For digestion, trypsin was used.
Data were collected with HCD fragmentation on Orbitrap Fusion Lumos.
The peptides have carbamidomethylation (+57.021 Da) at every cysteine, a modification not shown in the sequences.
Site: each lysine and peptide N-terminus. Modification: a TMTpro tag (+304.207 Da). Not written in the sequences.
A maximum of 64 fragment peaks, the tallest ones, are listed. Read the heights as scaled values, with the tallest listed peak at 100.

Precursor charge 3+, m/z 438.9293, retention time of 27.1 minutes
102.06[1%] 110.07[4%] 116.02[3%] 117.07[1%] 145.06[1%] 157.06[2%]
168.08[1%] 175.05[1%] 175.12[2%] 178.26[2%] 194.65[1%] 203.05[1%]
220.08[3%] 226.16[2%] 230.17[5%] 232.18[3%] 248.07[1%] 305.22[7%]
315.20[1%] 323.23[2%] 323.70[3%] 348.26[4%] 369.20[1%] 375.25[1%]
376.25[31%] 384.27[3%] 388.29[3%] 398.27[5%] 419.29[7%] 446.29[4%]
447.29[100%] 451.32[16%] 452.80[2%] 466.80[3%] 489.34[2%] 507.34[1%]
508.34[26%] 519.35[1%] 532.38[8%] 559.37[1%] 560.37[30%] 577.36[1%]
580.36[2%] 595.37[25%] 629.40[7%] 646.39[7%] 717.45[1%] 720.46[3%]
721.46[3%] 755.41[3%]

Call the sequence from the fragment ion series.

The 3+ precursor at m/z 438.9293 corresponds to a neutral mass of 1313.766 Da.

y ladder as read from the C-terminus, with water plus a proton (19.018) as the base:
y1 451.32: +432.30 = K(+304.21)
y2 508.34: +57.02 = G
y3 595.37: +87.03 = S
y4 755.41: +160.04 = C(+57.02)
Whole peptide (MH+) minus the last y ion: 559.36 = a gap that fits R + V, after taking off the terminal +304.21 (order open)

Reading from the N-terminal end, the b series starts at a proton (1.007):
b1 376.25: +375.24 = A with the terminal +304.21
b2 447.29: +71.04 = A
b3 560.37: +113.08 = L/I

This spectrum was matched to AAICSGK, which has a computed mass of 1313.762 Da. The steps do not tell L from I, so the letters chosen there are not shown by the ladders.

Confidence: near certain
Fragment ions: int SG-CO at 117.07, int SG at 145.06, int CS-CO at 220.08, y1++ at 226.16, int CS at 248.07, tag ion at 305.22, a1 at 348.26, y4-H2O++ at 369.20, b1 at 376.25, a2 at 419.29, b2 at 447.29, y1 at 451.32, y2 at 508.34, a3 at 532.38, b3 at 560.37, y3-H2O at 577.36, y3 at 595.37, y4 at 755.41